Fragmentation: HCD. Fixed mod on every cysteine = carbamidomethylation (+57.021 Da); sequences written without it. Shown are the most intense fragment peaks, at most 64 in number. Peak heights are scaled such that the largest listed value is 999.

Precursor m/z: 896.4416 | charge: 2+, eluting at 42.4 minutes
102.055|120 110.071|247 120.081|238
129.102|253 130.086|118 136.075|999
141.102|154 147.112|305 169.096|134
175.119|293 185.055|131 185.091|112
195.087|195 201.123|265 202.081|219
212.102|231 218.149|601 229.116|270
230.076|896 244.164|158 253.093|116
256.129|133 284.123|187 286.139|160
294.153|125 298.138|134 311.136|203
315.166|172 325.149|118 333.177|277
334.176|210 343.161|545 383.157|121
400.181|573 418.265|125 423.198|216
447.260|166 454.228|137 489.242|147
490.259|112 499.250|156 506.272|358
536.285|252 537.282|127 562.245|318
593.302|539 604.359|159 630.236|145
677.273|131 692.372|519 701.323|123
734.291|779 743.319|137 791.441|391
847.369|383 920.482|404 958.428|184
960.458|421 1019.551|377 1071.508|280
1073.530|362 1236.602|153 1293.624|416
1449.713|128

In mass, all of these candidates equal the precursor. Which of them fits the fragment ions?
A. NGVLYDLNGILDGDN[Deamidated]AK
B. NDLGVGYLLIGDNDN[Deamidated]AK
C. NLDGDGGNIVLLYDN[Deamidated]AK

Final answer: B, NDLGVGYLLIGDNDN[Deamidated]AK. Matched ions (b and y): 3 for A, 17 for B and 6 for C.

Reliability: near certain
Fragment assignments:
m/z 136.075: Imm-Y
m/z 230.076: b2+
m/z 734.291: y7+
m/z 218.149: y2+
m/z 400.181: b4+
m/z 343.161: b3+
m/z 960.458: y9+
m/z 1293.624: y12+
m/z 847.369: y8+
m/z 1073.530: y10+
m/z 562.245: y5+
m/z 147.112: y1+
m/z 333.177: y3+
m/z 229.116: internal DL
m/z 201.123: y2-NH3+
m/z 129.102: y1-H2O+
m/z 202.081: a2+
m/z 334.176: internal GYL
m/z 315.166: a3+
m/z 447.260: internal GYLL
m/z 286.139: internal DLG
m/z 499.250: b5+
m/z 1236.602: y11+
m/z 677.273: y6+
m/z 1449.713: y14+
m/z 537.282: y10++
m/z 701.323: b7-H2O+
m/z 383.157: b4-NH3+
m/z 325.149: b3-H2O+
m/z 130.086: y1-NH3+